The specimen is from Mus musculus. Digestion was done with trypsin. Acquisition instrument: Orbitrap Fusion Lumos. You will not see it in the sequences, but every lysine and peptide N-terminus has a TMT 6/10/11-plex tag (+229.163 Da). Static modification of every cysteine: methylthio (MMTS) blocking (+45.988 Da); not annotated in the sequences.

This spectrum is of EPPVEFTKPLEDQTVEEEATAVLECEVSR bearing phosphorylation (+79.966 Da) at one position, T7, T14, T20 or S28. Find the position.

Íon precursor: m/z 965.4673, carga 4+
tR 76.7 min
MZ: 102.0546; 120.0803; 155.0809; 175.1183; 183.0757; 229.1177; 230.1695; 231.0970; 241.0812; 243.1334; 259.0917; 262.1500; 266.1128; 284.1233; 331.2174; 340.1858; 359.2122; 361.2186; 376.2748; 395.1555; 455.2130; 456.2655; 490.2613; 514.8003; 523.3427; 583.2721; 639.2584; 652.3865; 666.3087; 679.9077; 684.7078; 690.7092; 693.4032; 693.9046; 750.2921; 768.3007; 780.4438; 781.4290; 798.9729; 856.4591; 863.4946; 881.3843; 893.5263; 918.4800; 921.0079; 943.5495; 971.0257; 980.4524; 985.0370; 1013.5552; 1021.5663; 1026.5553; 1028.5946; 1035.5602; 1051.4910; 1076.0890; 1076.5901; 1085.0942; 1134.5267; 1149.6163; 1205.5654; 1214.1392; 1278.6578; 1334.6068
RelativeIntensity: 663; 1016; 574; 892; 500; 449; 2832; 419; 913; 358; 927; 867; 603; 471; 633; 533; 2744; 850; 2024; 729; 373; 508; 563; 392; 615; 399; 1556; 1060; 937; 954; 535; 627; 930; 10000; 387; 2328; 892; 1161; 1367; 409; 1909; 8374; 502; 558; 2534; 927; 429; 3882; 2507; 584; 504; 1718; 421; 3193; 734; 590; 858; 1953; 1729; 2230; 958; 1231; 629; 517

b14 2+ at 1035.5602, b15 2+ at 1085.0942 and b16 2+ at 1149.6163 can be explained by T20 but not by T14. Compatible with y6 at 768.3007, y7 at 881.3843 and y8 at 980.4524: T20. Not compatible: S28. The fragment evidence, b8 2+ at 693.9046, b12 2+ at 921.0079 and b14 2+ at 1035.5602, agrees with T20 but not with T7. T20 is the modified position, so the peptide reads EPPVEFTKPLEDQTVEEEAT[+79.9663]AVLECEVSR.

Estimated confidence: firm
What each peak is:
* 102.0546 = imm. E
* 120.0803 = imm. F
* 175.1183 = y1
* 229.1177 = internal VE
* 230.1695 = tag ion
* 231.0970 = internal EE-CO
* 241.0812 = internal EE-H2O
* 243.1334 = internal LE
* 259.0917 = internal EE
* 262.1500 = y2
* 331.2174 = a1
* 340.1858 = internal PLE
* 359.2122 = b1
* 361.2186 = y3
* 455.2130 = internal PLED
* 456.2655 = b2
* 490.2613 = y4
* 583.2721 = internal PLEDQ
* 639.2584 = y5
* 652.3865 = b4
* 693.9046 = b8 2+
* 750.2921 = y6-H2O
* 768.3007 = y6
* 781.4290 = b5
* 798.9729 = b10 2+
* 863.4946 = b11 2+
* 881.3843 = y7
* 921.0079 = b12 2+
* 980.4524 = y8
* 985.0370 = b13 2+
* 1026.5553 = b14-H2O 2+
* 1035.5602 = b14 2+
* 1051.4910 = y9
* 1076.0890 = b15-H2O 2+
* 1076.5901 = b15-NH3 2+
* 1085.0942 = b15 2+
* 1134.5267 = y10-H3PO4
* 1149.6163 = b16 2+
* 1205.5654 = y11-H3PO4
* 1214.1392 = b17 2+
* 1278.6578 = b18 2+
* 1334.6068 = y12-H3PO4